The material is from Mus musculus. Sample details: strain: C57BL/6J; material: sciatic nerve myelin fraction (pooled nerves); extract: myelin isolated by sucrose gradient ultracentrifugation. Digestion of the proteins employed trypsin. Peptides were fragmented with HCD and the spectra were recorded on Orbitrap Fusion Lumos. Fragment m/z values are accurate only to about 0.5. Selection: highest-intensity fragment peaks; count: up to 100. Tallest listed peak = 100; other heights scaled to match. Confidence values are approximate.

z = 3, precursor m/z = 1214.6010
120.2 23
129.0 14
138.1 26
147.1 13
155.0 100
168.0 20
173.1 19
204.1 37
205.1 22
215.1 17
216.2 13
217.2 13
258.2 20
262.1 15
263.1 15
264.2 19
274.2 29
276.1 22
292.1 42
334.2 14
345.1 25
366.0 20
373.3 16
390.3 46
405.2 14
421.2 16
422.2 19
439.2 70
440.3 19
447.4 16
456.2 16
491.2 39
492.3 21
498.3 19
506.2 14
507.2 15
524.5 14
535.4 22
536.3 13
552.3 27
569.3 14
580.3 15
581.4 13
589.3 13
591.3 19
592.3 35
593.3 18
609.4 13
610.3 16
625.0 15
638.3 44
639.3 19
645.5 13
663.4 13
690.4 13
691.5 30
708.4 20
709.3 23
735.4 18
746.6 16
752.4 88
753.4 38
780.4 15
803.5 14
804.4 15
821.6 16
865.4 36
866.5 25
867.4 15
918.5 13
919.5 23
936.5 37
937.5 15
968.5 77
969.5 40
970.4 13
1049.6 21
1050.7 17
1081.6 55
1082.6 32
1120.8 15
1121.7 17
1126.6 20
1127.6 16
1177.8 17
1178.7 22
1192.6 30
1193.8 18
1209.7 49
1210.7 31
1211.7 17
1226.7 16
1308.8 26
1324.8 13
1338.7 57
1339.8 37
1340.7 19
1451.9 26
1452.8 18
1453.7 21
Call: QYFIGVLDIAGFEIFDFNTLEQLCINFTNEK (confidence 99%)
Chemical formula: C170H249N37O50S; Explained intensity: 57%; Backbone bonds with an ion: 24 of 30; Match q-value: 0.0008; Species: Mus musculus; Precursor neutral mass: 3640.781 Da; Order taken from the database: Q1-Y2, I14-T19
Annotation: immonium F 120.2, y1+ 147.1, y2-H2O+ 258.2, a2+ 264.2, y2+ 276.1, b2+ 292.1, y3+ 390.3, b3-H2O+ 421.2, b3+ 439.2, b3+ M+1 440.3, y4+ 491.2, b4+ 552.3, b5-H2O+ 591.3, b5-NH3+ 592.3, b5-NH3+ M+1 593.3, b5+ 609.4, y5+ 638.3, y5+ M+1 639.3, b6-H2O+ 690.4, b6+ 708.4, y6+ 752.4, y6+ M+1 753.4, b7-H2O+ 803.5, b7-NH3+ 804.4, b7+ 821.6, y7+ 865.4, y7+ M+1 866.5, b8-H2O+ 918.5, b8-NH3+ 919.5, b8+ 936.5, b8+ M+1 937.5, y8+ 968.5, y8+ M+1 969.5, b9+ 1049.6, b9+ M+1 1050.7, y9+ 1081.6, y9+ M+1 1082.6, b10+ 1120.8, b11+ 1177.8, y10+ 1209.7, y10+ M+1 1210.7, b12+ 1324.8, y11+ 1338.7, y11+ M+1 1339.8, y12+ 1451.9, y12+ M+1 1452.8, b13+ 1453.7